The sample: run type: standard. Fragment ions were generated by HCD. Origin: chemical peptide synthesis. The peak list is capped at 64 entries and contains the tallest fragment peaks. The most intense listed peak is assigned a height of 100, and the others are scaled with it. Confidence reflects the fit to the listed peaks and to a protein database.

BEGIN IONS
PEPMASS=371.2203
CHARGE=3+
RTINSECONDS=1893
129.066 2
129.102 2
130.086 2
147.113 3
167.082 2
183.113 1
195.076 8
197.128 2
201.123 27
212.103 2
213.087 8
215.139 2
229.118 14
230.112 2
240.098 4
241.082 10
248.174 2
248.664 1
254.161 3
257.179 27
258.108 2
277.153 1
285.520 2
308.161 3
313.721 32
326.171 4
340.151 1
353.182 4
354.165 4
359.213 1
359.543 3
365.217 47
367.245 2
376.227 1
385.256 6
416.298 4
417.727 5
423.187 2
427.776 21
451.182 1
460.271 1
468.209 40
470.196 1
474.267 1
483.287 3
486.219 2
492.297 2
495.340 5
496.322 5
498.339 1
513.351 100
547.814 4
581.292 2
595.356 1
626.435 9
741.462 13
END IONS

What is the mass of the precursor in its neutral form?
First m/z − 1.00728, then × 3: 1110.639 Da.

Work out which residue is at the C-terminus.
That is lysine (K).

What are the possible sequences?
QEIDIPRIK
Posterior probability: 99%

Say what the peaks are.
129.102	y1-H2O
130.086	y1-NH3
147.113	y1
201.123	internal-ID-CO
229.118	internal-ID
230.112	a2
240.098	b2-H2O
241.082	b2-NH3
248.664	y4-NH3++
254.161	internal-PR
257.179	y4++
258.108	b2
285.520	y7+++
313.721	y5++
326.171	internal-DIP
353.182	b3-H2O
354.165	b3-NH3
365.217	parent-H2O+++
367.245	internal-IPR
416.298	y3
417.727	b7-H2O++
427.776	y7++
468.209	b4-H2O
474.267	b8-H2O++
483.287	y8-H2O++
486.219	b4
492.297	y8++
495.340	y4-H2O
496.322	y4-NH3
513.351	y4
581.292	b5-H2O
626.435	y5
741.462	y6